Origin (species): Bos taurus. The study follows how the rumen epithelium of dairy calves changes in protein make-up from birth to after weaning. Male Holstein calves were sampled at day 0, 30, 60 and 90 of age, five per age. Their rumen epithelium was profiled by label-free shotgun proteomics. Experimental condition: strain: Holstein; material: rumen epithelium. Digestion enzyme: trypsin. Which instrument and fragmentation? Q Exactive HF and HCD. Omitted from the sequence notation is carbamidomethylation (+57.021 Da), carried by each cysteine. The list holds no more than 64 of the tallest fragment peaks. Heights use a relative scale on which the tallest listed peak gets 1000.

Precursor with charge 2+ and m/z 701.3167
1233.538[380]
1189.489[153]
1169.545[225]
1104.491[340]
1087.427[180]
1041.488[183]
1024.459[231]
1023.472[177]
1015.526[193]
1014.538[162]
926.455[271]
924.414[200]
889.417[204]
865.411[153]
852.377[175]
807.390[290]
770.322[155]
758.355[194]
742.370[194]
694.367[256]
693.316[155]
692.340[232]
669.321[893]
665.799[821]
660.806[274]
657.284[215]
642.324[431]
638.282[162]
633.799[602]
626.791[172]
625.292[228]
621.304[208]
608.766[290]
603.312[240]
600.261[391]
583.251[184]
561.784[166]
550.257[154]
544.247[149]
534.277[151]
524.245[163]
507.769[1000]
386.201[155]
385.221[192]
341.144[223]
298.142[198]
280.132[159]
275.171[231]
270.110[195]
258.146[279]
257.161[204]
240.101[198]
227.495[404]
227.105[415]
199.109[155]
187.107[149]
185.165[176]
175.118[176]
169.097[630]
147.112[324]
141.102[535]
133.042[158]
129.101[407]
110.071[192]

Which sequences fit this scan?
  APENTMHAM[Oxidation]QQK (high, 95%)

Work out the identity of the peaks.
imm(H)	110.071
y1-H2O	129.101
a2	141.102
y1	147.112
b2	169.097
y2-H2O	257.161
y2-NH3	258.146
y2	275.171
b3-H2O	280.132
b3	298.142
int. PEN	341.144
y3-H2O	385.221
y3-NH3	386.201
y9-NH3^2	544.247
y4	550.257
y10-NH3^2	608.766
y5	621.304
y11-CH4SO^2	633.799
y11-NH3^2	657.284
y11^2	665.799
prec-CH4SO^2	669.321
y6-CH4SO	694.367
y6	758.355
b8	852.377
y7	889.417
y8-CH4SO	926.455
y9	1104.491
y10-CH4SO	1169.545
y10	1233.538

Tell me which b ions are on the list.
b2, b3 and b8.

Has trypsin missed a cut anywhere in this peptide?
No missed sites.